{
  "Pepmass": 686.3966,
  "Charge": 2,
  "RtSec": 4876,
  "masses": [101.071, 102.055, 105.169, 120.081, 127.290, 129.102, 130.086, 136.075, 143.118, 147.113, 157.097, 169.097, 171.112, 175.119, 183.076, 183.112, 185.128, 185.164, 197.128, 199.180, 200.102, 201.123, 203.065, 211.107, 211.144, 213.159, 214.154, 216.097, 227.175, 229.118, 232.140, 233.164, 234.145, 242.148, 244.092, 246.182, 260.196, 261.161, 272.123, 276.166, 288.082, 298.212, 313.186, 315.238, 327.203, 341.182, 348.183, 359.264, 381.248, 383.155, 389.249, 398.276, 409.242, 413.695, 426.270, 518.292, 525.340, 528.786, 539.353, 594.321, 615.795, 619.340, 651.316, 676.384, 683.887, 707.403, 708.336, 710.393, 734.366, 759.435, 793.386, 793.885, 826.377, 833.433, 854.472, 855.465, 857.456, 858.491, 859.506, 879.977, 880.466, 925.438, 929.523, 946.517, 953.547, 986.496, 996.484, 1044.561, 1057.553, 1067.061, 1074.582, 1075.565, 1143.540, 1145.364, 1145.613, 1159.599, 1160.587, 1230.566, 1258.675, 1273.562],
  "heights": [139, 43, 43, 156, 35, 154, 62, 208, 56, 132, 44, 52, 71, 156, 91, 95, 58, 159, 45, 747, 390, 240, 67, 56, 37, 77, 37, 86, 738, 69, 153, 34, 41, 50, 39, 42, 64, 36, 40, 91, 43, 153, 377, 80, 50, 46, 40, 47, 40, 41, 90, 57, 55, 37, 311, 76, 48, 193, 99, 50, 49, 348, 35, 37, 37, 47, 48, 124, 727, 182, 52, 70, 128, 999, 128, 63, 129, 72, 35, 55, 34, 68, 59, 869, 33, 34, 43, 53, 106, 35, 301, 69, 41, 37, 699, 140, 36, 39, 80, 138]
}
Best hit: LLAQLVDTEITR
Match confidence: 99%
Elemental formula: C60H106N16O20 | Theoretical neutral mass: 1370.7769 Da | Precursor error: +1.3 ppm | Cleavages seen: 10 of 11 | Source protein: Probable ATP-dependent 6-phosphofructokinase (AXG93_2528s1340, A0A176WNN5) | Organism: Marchantia polymorpha
Ions assigned: imm. Q 101.071, imm. E 102.055, y1 175.119, internal-LA 185.128, internal-LV-CO 185.164, a2 199.180, internal-AQ 200.102, internal-LV 213.159, internal-QL-CO 214.154, b2 227.175, internal-QL 242.148, y2 276.166, b3 298.212, internal-LAQ 313.186, y3 389.249, a4 398.276, b4-NH3 409.242, b4 426.270, y4 518.292, y9-H2O++ 528.786, b5 539.353, y5 619.340, y6 734.366, y7 833.433, y8 946.517, y9-NH3 1057.553, y9 1074.582, y10 1145.613
Apparently also in the isolation window: VGDDEFGYMLVK, charge 2, m/z 686.83; its peaks: y1 147.113, b2 157.097, y2 246.182, b3 272.123, y3 359.264, y6 710.393, y7 857.456, y8 986.496

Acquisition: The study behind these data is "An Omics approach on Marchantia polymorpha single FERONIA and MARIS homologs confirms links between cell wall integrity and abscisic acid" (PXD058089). The sample was taken from Marchantia polymorpha. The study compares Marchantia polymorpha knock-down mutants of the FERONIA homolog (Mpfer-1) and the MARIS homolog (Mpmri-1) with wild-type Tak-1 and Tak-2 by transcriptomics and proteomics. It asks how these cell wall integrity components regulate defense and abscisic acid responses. Recorded for this sample: run type: fraction series; material: thallus with rhizoids; pooled conditions: Tak-1, Tak-2, Mpfer-1, Mpmri-1; extract: strong cation exchange fractionation; fraction: SCX fraction 6. Proteins were digested with trypsin. The fragmentation method was HCD, and the measurements were made on Q Exactive Plus.